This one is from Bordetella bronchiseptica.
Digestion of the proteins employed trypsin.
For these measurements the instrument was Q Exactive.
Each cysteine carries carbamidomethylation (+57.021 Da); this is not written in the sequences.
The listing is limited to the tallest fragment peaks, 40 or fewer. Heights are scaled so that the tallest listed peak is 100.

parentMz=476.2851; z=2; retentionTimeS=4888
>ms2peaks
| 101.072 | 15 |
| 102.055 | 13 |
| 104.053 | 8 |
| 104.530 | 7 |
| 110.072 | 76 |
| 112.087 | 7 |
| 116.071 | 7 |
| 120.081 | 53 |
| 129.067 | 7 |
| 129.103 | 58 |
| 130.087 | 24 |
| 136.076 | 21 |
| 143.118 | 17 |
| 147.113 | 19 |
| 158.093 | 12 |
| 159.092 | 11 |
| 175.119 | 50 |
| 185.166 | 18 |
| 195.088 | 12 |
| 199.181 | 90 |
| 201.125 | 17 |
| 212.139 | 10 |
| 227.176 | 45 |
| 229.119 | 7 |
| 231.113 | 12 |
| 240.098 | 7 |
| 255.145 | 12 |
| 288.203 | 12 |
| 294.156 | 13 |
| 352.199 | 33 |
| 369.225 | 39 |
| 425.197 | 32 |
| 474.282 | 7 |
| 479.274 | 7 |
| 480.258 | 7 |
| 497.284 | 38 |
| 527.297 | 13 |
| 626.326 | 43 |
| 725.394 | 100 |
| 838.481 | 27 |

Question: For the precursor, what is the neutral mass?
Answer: 950.556 Da, calculated as (m/z − 1.00728) × 2.

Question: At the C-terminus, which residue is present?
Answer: R = arginine.

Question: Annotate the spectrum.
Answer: {"y1 +R": 175.119, "y3 +PP": 369.225, "y4 +Q": 497.284, "y5 +E": 626.326, "y6 +V": 725.394, "y7 +L": 838.481, "b2 +IL": 227.176, "y1-NH3": 158.093, "y2-NH3": 255.145, "y3-NH3": 352.199, "y4-H2O": 479.274, "y4-NH3": 480.258, "a2": 199.181, "internal VE-CO": 201.125, "internal VE": 229.119, "immonium Q": 101.072, "immonium E": 102.055, "immonium R-NH3": 112.087}

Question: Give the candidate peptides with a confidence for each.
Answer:
#1 ILVEQPPR: very high

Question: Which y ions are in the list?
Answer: y1, y3, y4, y5, y6 and y7.

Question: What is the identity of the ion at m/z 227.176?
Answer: m/z 227.176 is identified as b2, representing the first 2 residues (IL), charge 1+.